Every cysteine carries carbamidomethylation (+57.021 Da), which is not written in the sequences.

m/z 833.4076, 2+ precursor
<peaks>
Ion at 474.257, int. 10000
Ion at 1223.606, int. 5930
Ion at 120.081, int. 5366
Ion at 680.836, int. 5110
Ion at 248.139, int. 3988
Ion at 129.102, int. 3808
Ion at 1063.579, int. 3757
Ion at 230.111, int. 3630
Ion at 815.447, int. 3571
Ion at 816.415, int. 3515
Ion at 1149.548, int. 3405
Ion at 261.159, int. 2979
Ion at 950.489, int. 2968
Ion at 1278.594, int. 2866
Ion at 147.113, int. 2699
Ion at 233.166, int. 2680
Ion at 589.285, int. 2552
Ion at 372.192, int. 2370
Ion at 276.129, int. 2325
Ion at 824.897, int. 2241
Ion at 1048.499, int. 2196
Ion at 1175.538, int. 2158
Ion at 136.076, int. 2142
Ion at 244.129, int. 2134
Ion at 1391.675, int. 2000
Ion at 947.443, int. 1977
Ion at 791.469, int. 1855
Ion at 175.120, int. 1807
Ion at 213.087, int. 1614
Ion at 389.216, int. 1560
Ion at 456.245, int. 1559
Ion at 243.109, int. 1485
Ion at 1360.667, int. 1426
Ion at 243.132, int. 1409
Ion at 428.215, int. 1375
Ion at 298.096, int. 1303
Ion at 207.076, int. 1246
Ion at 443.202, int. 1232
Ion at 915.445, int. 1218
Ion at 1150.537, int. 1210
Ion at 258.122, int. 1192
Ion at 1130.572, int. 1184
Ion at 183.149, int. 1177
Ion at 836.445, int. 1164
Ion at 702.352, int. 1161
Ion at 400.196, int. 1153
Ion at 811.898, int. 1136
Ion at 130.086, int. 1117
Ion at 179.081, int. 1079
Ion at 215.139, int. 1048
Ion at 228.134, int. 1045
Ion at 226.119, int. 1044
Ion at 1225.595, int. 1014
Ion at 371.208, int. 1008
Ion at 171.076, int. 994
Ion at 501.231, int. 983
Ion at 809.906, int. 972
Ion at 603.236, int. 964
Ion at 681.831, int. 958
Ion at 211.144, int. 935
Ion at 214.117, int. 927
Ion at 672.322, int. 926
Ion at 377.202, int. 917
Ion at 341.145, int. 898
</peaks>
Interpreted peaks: y1 +R at 175.12, y8 at 836.45, y9 +N at 950.49, y10 +L at 1063.58, y11 +C at 1223.61, y12 +H at 1360.67, y12²⁺ at 680.84, b1 +(carb)-Y at 207.08, b3 +VH at 443.20, b4 +C at 603.24, y12-NH3²⁺ at 672.32, a1 at 179.08, precursor-NH3²⁺ at 824.90, Imm-Y at 136.08
Proposed peptide: (carb)-YVHCLNSTLTATSR
Confidence: medium, 80%

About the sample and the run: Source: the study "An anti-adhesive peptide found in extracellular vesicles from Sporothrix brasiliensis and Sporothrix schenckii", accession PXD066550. The sample was sourced from Sporothrix sp. The protein sample was treated with trypsin for digestion. MS2 spectra: HCD, acquired on Orbitrap Exploris 480.